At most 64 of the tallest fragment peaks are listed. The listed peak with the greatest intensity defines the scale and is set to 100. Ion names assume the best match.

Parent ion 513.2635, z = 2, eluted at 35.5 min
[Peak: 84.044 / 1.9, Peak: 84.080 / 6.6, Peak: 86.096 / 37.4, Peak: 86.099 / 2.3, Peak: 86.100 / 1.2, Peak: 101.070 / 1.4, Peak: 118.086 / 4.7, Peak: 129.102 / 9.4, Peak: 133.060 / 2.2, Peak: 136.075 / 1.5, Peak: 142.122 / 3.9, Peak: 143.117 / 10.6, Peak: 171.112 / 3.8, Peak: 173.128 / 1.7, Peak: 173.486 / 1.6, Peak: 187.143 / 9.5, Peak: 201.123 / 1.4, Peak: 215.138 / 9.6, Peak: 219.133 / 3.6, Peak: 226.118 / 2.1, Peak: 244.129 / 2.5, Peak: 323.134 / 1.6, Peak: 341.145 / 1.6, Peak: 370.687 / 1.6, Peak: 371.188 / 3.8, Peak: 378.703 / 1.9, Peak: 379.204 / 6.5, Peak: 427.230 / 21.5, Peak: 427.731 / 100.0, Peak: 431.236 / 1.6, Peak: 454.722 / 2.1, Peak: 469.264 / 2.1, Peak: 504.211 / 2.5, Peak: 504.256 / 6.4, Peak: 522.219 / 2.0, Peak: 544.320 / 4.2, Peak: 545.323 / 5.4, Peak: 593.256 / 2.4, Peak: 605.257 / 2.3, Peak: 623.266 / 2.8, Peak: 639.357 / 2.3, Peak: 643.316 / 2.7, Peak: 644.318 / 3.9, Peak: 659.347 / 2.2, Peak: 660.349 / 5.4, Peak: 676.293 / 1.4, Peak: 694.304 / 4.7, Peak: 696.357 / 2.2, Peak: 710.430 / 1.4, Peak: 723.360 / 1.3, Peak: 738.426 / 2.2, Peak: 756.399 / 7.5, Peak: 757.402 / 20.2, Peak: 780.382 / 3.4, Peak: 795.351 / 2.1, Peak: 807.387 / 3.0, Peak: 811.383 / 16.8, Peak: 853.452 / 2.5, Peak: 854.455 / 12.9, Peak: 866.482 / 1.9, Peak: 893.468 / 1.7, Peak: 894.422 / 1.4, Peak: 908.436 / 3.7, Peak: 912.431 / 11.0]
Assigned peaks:
118.09,y1 +V
219.13,y2 +T
696.36,y6
811.38,y7 +D
912.43,y8 +T
215.14,b2 +IT
807.39,b7
908.44,b8 +T
454.72,b8++
201.12,y2-H2O
894.42,y8-H2O
187.14,a2
504.26,precursor-H2O++
522.22,int(DDKY)
84.08,K-NH3 immonium
86.10,L/I immonium
136.08,Y immonium
Top candidate: ITDDKYATV [near certain]
Modified residues: none; Calculated monoisotopic mass: 1024.5077 Da; Precursor mass error: +4.6 ppm; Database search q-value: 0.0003; Protein's organism: Homo sapiens

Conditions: The sample was sourced from Homo sapiens. Recorded for this sample: run type: fraction series; strain: SK-N-MC expressing HLA-A*02:01; material: cells; health: Ewing sarcoma; treatment: interferon gamma; dose: 100 IU/mL; time: 24 h; extract: HLA class I peptides (bb7.2 immunoprecipitation); fraction: 2. No protease step here; the peptides were measured undigested. Spectra were acquired by HCD fragmentation; the instrument was Orbitrap Fusion.